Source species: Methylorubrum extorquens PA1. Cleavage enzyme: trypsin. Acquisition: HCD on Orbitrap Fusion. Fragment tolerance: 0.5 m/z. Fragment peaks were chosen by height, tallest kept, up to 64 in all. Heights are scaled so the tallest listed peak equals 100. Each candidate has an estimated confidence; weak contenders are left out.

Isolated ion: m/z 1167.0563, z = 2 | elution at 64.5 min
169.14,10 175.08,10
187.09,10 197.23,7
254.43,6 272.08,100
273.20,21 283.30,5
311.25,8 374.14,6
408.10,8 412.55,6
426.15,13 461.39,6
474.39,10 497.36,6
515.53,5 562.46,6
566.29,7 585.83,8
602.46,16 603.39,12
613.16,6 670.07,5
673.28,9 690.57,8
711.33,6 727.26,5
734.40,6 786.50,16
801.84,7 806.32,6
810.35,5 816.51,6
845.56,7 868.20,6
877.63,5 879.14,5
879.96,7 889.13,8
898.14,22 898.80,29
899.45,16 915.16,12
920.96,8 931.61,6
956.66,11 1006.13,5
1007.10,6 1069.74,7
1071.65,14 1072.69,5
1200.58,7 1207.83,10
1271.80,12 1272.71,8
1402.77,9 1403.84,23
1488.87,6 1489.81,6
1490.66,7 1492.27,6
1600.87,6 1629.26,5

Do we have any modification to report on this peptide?
No, none to report.

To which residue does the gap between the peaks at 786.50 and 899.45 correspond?
The peaks are 112.95 apart, matching leucine or isoleucine (L/I) with residue mass 113.08.

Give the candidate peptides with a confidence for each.
VGATSGSANSVMAEDGLLAGASDPR
Probability correct: 99%
Not ruled out: none close

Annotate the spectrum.
175.08: y1 | 272.08: y2 | 311.25: b4-H2O | 474.39: y4 | 602.46: y6 | 673.28: y7 | 727.26: b9-H2O | 786.50: y8 | 899.45: y9 | 931.61: b11 | 956.66: y10 | 1071.65: y11 | 1072.69: y11 isotope | 1200.58: y12 | 1271.80: y13 | 1272.71: y13 isotope | 1402.77: y14

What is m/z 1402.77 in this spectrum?
m/z 1402.77 is labelled y14, which refers to the last 14 residues (MAEDGLLAGASDPR), charge 1+.